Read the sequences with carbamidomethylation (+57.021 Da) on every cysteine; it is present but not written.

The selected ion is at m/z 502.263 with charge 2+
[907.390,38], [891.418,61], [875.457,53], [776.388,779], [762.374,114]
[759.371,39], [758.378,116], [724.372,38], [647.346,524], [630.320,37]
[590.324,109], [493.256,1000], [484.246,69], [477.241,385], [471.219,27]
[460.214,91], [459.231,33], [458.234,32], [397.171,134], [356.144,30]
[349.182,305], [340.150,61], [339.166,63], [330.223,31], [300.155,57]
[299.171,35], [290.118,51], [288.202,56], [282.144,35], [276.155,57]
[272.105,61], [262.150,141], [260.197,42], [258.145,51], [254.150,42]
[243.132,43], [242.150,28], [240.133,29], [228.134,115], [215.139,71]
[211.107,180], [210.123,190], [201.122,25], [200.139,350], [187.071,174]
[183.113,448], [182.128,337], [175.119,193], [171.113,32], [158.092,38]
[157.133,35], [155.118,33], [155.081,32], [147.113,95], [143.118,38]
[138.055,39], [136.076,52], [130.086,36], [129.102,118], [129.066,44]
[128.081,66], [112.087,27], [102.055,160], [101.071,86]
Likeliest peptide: QVEGLQSSR [0.99]
Modifications: none
Formula: C40H70N14O16
Share of listed intensity explained: 70%
Backbone bonds with an ion: 8 of 8
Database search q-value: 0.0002
Order not fixed by the main ion series: none
Labelled peaks:
  493.256 parent-H2O++
  776.388 y7
  647.346 y6
  477.241 y4
  200.139 a2
  349.182 y3
  175.119 y1
  210.123 b2-H2O
  211.107 b2-NH3
  187.071 int EG
  102.055 immonium E
  262.150 y2
  397.171 b4-NH3
  758.378 y7-H2O
  228.134 b2
  590.324 y5
  460.214 y4-NH3
  101.071 a1
  339.166 b3-H2O
  340.150 b3-NH3
  300.155 int EGL
  875.457 y8
  143.118 int GL-CO
  158.092 y1-NH3
  630.320 y6-NH3
  282.144 int EGL-H2O
  299.171 int GLQ
  459.231 y4-H2O
  171.113 int GL
  242.150 int LQ
  112.087 immonium R-NH3

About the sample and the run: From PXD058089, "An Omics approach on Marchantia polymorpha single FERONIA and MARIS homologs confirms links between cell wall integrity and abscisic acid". This sample is of Marchantia polymorpha origin. The sample: run type: fraction series; material: thallus with rhizoids; pooled conditions: Tak-1, Tak-2, Mpfer-1, Mpmri-1; extract: strong cation exchange fractionation; fraction: SCX fraction 5. Peptides were produced with trypsin as the protease. Peptides were fragmented with HCD and the spectra were recorded on Q Exactive Plus.